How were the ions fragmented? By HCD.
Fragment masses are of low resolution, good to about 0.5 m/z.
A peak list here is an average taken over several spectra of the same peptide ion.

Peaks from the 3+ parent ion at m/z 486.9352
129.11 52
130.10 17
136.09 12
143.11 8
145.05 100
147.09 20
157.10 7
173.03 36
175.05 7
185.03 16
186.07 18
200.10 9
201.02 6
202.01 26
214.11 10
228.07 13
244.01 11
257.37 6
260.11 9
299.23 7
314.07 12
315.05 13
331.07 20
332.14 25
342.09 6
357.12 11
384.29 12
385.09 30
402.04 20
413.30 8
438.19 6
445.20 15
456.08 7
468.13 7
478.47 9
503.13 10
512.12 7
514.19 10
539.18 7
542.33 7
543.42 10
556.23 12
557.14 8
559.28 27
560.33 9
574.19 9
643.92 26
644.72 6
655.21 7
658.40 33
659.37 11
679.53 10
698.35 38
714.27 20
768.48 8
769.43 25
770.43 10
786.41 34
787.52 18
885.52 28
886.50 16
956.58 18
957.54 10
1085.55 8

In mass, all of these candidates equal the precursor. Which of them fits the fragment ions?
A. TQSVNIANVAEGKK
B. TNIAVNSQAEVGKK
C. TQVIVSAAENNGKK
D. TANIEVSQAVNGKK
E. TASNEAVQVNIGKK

The answer is E, TASNEAVQVNIGKK. Ion matches (b and y): 4 for A, 4 for B, 5 for C, 5 for D and 17 for E.

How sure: 99%
Ion assignments:
  129.11 y1-H2O
  145.05 a2
  147.09 y1
  173.03 b2
  260.11 b3
  332.14 y3
  357.12 b4-NH3
  445.20 y4
  503.13 b5
  542.33 y5-NH3
  543.42 y10++
  559.28 y5
  560.33 y5 isotope
  574.19 b6
  643.92 y12++
  655.21 b7-H2O
  658.40 y6
  659.37 y6 isotope
  679.53 y13++
  769.43 y7-NH3
  770.43 y7-NH3 isotope
  786.41 y7
  787.52 y7 isotope
  885.52 y8
  886.50 y8 isotope
  956.58 y9
  957.54 y9 isotope
  1085.55 y10